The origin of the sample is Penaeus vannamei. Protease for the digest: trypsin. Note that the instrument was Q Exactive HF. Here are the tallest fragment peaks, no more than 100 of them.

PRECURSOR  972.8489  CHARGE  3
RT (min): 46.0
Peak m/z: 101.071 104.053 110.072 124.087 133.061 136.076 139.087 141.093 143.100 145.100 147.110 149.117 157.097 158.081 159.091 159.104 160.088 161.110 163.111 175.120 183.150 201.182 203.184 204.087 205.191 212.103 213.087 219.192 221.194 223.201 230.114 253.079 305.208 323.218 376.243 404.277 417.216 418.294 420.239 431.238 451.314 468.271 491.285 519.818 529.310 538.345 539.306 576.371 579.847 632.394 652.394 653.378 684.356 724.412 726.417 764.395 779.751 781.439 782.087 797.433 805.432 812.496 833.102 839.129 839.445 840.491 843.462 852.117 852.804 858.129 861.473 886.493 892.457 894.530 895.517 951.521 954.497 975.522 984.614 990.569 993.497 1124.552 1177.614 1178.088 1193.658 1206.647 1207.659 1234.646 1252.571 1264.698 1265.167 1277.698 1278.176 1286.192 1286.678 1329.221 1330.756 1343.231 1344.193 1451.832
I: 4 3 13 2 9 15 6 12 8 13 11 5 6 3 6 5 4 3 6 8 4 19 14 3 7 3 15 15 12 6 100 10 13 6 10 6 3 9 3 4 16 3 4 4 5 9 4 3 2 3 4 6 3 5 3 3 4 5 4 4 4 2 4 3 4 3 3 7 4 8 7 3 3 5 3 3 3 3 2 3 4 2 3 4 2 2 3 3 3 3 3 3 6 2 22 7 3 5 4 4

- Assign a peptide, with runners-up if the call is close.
  [iTRAQ8plex]-AYIEITTM[Oxidation]EDDGVLAIHAN[Deamidated]SK[iTRAQ8plex]
How sure: 99%

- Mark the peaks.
  - imm(M), 104.053
- imm(H), 110.072
- imm(Y), 136.076
- b1, 376.243
- y5^2, 431.238
- y1, 451.314
- y2, 538.345
- b2, 539.306
- y8^2, 579.847
- b3, 652.394
- y3, 653.378
- y4, 724.412
- y12-NH3^2, 764.395
- b4, 781.439
- y5-H2O, 843.462
- y5, 861.473
- b5, 894.530
- y18-NH3^2, 1124.552

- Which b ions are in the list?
  b1, b2, b3, b4 and b5.